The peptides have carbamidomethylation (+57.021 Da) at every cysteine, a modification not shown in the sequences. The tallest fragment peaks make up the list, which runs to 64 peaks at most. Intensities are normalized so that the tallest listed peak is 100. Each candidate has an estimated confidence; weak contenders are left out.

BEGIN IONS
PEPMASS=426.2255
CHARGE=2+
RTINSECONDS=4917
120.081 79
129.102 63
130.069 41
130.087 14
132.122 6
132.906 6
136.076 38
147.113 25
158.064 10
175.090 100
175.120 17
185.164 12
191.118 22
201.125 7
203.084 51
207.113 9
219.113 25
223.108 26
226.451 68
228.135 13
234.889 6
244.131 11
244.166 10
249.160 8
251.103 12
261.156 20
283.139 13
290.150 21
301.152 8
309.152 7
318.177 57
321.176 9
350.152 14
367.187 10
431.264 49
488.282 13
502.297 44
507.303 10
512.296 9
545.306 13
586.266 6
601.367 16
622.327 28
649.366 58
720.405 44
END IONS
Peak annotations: {"120.081": "immonium F", "129.102": "y1-H2O+", "130.087": "y1-NH3+", "147.113": "y1+", "175.090": "a2+", "191.118": "int(AF-CO)", "203.084": "b2+", "219.113": "int(AF)", "244.131": "y2-NH3+", "261.156": "y2+", "290.150": "int(AFA)", "301.152": "y3-NH3+", "318.177": "y3+", "350.152": "b3+", "431.264": "y4+", "502.297": "y5+", "649.366": "y6+", "720.405": "y7+"}
Candidates, best first: {"MAFAIGNK": "99%"}
PTMs: none | Elemental formula: C38H62N10O10S | Calculated monoisotopic mass: 850.4371 Da | Mass error: -0.8 ppm | Protein match: Collagen alpha-3(VI) chain (COL6A3, P12111) | Position in protein: 578-585 | Species: Homo sapiens | Specificity: one end was not made by the enzyme

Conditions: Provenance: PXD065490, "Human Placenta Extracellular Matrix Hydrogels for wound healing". The sample was obtained from Homo sapiens. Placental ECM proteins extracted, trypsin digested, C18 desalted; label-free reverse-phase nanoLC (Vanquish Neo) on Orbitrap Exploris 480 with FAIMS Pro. Sample conditions: material: decellularized placental extracellular matrix. The sample was digested using trypsin. Spectra from Orbitrap Exploris 480.